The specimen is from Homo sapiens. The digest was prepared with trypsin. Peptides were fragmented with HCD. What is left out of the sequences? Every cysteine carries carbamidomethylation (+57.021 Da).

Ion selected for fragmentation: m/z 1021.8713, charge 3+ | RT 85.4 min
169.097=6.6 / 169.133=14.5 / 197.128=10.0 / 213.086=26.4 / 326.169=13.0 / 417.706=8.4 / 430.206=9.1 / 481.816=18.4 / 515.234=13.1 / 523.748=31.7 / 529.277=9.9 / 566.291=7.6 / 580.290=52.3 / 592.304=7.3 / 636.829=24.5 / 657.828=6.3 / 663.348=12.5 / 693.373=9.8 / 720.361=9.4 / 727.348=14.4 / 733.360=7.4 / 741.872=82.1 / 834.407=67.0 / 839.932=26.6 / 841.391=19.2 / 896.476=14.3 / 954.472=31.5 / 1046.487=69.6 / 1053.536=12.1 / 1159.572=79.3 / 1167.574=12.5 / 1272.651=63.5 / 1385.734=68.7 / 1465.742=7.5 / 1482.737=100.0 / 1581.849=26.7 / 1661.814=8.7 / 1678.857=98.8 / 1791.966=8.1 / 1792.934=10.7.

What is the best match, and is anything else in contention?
{"[+42.0106]-HIADLAGNPDLILPVPAFNVINGGSHAGNK": "99%"}

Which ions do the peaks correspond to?
internal PA	169.097
internal PV-CO	169.133
internal PV	197.128
internal PD	213.086
internal PDL	326.169
b8++	417.706
internal PAFN	430.206
b10-NH3++	515.234
b10++	523.748
internal PAFNV	529.277
b11++	580.290
b5	592.304
b12++	636.829
y13++	657.828
b6	663.348
b13++	693.373
b7	720.361
y8	727.348
y15-NH3++	733.360
y15++	741.872
b8	834.407
y17++	839.932
y9	841.391
y18++	896.476
y10	954.472
b10	1046.487
y11	1053.536
b11	1159.572
y12	1167.574
b12	1272.651
b13	1385.734
y15	1482.737
b15	1581.849
y17-NH3	1661.814
y17	1678.857